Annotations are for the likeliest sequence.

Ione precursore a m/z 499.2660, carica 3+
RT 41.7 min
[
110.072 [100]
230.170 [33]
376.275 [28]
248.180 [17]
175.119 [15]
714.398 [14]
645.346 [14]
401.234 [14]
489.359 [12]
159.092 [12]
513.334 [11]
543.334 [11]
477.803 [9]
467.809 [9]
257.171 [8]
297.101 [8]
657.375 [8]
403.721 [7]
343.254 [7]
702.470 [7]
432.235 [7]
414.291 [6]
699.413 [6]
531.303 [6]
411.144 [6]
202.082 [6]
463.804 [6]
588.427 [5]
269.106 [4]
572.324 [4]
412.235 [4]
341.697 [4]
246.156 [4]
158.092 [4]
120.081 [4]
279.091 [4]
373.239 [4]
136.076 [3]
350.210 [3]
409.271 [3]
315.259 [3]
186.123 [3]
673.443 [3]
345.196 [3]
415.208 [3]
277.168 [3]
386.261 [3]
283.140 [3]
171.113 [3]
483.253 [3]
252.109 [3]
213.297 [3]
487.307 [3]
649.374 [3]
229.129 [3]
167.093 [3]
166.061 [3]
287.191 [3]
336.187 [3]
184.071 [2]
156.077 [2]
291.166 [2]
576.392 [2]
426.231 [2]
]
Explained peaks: 175.119 -> y1+ | 246.156 -> y2+ | 432.235 -> y3+ | 531.303 -> y4+ | 645.346 -> y5+ | 343.254 -> b1+ | 414.291 -> b2+ | 543.334 -> b3+ | 657.375 -> b4+ | 714.398 -> b5+ | 426.231 -> b6++ | 483.253 -> b7++ | 158.092 -> y1-NH3+ | 229.129 -> y2-NH3+ | 415.208 -> y3-NH3+ | 315.259 -> a1+ | 252.109 -> int(HN) | 110.072 -> imm. H | 159.092 -> imm. W | 230.170 -> tag ion
ID: [+229.1629]-LAENGHNVWAR
How sure: 99%
PTMs: a TMT 6/10/11-plex tag on the N-terminus
Formula: C63[13C]4H103N20[15N]O18
Theoretical neutral mass: 1494.7894 Da
Mass error: -8.9 ppm
Share of listed intensity explained: 51%
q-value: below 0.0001
Protein: Ryanodine receptor 1 (RYR1, A0A3Q2ID92)
Protein positions: 988-998
Measured neutral mass: 1494.776 Da
Order taken from the database: none

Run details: The specimen is from Equus caballus. The study asks which molecular changes drive myofibrillar myopathy (MFM) in Warmblood horses. Gluteus medius biopsies from 5 MFM and 4 control Warmblood horses were profiled by TMT10 quantitative proteomics alongside a separate mRNA-seq dataset. Sample conditions: strain: Warmblood; material: gluteus medius muscle; mixed groups: myofibrillar myopathy and control horses in one TMT10 set; extract: RIPA buffer protein extract, tryptic peptides. Proteins were proteolysed with trypsin. Recorded on Q Exactive HF.